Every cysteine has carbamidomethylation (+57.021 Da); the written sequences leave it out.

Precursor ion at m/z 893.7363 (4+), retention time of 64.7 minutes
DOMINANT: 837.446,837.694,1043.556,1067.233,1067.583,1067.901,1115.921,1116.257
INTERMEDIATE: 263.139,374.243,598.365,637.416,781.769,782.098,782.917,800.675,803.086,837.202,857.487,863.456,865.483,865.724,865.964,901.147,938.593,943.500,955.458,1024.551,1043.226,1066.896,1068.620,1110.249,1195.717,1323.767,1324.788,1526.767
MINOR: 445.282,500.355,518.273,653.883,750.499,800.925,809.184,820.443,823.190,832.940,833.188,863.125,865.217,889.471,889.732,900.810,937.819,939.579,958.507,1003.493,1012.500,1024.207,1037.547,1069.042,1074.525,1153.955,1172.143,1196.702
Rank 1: LIFAGK[+114.0429]QLEDGRTLSDYNIQKESTLHLVLR
Match confidence: confident
Alternative assignments: n/a
Calculated mass: 3570.9158 Da | Explained intensity: 57% | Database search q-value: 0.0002 | Measured neutral mass: 3570.916 Da | Order not fixed by the main ion series: E9-D10, G11-L14, S15-D16, Y17-I19, K21-E22, S23-T24, L27-R30
Assignments: 374.243 b3 | 445.282 b4 | 500.355 y4 | 518.273 internal-FAGK[+114.0429] | 598.365 y10++ | 637.416 y5 | 653.883 y11-NH3++ | 750.499 y6 | 781.769 y20+++ | 782.098 y20+++ isotope | 820.443 b14-NH3++ | 857.487 y14++ | 863.125 y22+++ | 863.456 b15-H2O++ | 889.471 parent-NH3++++ | 900.810 y23+++ | 901.147 y23+++ isotope | 938.593 y8 | 943.500 y24+++ | 958.507 y16++ | 1024.207 y25+++ | 1043.226 y26+++ | 1043.556 y26+++ isotope | 1066.896 y27+++ | 1067.233 y27+++ isotope | 1115.921 y28+++ | 1116.257 y28+++ isotope | 1172.143 y20++ | 1195.717 y10 | 1323.767 y11 | 1526.767 b13-NH3

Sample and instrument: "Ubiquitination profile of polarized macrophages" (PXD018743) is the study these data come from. Sample organism: Mus musculus. The proteins had been digested by trypsin. The fragmentation method was HCD, and the measurements were made on Q Exactive.